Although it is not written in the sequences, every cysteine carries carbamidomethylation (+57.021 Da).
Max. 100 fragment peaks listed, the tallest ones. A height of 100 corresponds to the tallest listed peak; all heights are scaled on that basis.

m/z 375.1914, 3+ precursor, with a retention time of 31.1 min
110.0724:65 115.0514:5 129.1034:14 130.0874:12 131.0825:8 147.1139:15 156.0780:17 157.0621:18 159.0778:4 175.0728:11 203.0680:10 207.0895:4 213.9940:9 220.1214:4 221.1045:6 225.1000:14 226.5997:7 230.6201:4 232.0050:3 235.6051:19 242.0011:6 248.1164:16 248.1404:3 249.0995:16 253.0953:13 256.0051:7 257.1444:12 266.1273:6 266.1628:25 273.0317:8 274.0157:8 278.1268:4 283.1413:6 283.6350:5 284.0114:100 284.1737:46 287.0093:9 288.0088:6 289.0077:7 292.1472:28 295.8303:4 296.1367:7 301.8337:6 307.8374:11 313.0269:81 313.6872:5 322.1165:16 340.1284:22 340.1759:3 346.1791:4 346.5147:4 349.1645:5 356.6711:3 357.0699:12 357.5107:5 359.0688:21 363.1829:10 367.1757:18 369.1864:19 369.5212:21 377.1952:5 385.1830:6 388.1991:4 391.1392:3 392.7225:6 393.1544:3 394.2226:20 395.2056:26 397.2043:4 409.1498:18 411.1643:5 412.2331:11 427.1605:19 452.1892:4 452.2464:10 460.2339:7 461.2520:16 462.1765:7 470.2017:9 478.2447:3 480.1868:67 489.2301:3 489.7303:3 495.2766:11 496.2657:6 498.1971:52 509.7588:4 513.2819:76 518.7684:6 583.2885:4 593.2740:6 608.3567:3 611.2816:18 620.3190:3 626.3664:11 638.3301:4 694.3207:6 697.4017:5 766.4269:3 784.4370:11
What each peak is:
147.1139 → y1
284.1737 → y2
412.2331 → y3
513.2819 → y4
257.1444 → y4 2+
626.3664 → y5
313.6872 → y5 2+
697.4017 → y6
784.4370 → y7
392.7225 → y7 2+
461.2520 → y8 2+
307.8374 → y8 3+
518.7684 → y9 2+
346.1791 → y9 3+
203.0680 → b2
340.1284 → b3
427.1605 → b4
498.1971 → b5
611.2816 → b6
356.6711 → b7 2+
489.2301 → b9 2+
129.1034 → y1-H2O
130.0874 → y1-NH3
266.1628 → y2-H2O
394.2226 → y3-H2O
395.2056 → y3-NH3
248.1404 → y4-H2O 2+
608.3567 → y5-H2O
766.4269 → y7-H2O
452.2464 → y8-H2O 2+
509.7588 → y9-H2O 2+
322.1165 → b3-H2O
409.1498 → b4-H2O
480.1868 → b5-H2O
593.2740 → b6-H2O
694.3207 → b7-H2O
175.0728 → a2
470.2017 → a5
583.2885 → a6
369.1864 → prec-H2O 3+
131.0825 → int(SA-CO)
159.0778 → int(SA)
207.0895 → int(HS-H2O)
225.1000 → int(HS)
253.0953 → int(DH)
266.1273 → int(QH)
278.1268 → int(HSA-H2O)
296.1367 → int(HSA)
349.1645 → int(TQH-H2O)
367.1757 → int(TQH)
411.1643 → int(DHSA)
110.0724 → imm. H
346.5147 → y9 3+ M+1
369.5212 → prec-H2O 3+ M+1
489.7303 → b9 2+ M+1
Peptide matches:
- SDHSALTQHK: 99%
Mods: none | Elemental formula: C46H74N16O17 | Precursor error: +9.4 ppm | Matched intensity: 61% | Protein's organism: Homo sapiens | Precursor neutral mass: 1122.552 Da | Order not shown by the fragments: none

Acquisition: The sample originates from Homo sapiens. Peptides were fragmented with HCD.